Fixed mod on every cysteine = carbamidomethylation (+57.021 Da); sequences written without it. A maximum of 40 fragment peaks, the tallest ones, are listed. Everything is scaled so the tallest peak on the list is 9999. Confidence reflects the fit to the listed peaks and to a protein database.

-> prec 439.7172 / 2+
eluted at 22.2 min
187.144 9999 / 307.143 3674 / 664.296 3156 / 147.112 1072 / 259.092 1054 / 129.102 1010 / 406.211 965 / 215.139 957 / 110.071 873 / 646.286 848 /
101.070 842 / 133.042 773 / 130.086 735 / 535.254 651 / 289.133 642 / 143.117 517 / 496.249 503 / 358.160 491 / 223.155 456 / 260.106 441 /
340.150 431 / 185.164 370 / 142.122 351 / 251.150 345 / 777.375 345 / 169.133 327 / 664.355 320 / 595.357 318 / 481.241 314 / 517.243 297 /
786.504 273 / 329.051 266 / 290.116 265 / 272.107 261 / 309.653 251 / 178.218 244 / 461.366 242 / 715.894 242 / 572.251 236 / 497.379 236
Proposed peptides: {"TIEEVCK": "99%"}
Mods: only the fixed ones | Elemental formula: C36H63N9O14S | Calculated monoisotopic mass: 877.4215 Da | Matched intensity: 78% | Bonds covered: 6 of 6 | Source protein: Hemerythrin HHE cation binding domain protein (Fjoh_4057, A5FCK3) | Position in protein: 37-43 | Observed mass: 877.420 Da | Order not shown by the fragments: none
Peak annotations:
  147.112 y1+
  307.143 y2+
  406.211 y3+
  535.254 y4+
  664.296 y5+
  777.375 y6+
  215.139 b2+
  129.102 y1-H2O+
  130.086 y1-NH3+
  289.133 y2-H2O+
  290.116 y2-NH3+
  517.243 y4-H2O+
  646.286 y5-H2O+
  187.144 a2+
  259.092 int EE
  260.106 int VC
  340.150 int EEV-H2O
  358.160 int EEV
  133.042 Imm-C(cam)

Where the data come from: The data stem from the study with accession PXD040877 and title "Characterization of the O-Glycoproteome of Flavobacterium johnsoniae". The analysed material came from Flavobacterium johnsoniae UW101. The protease here was trypsin. Instrument = Orbitrap Fusion Lumos.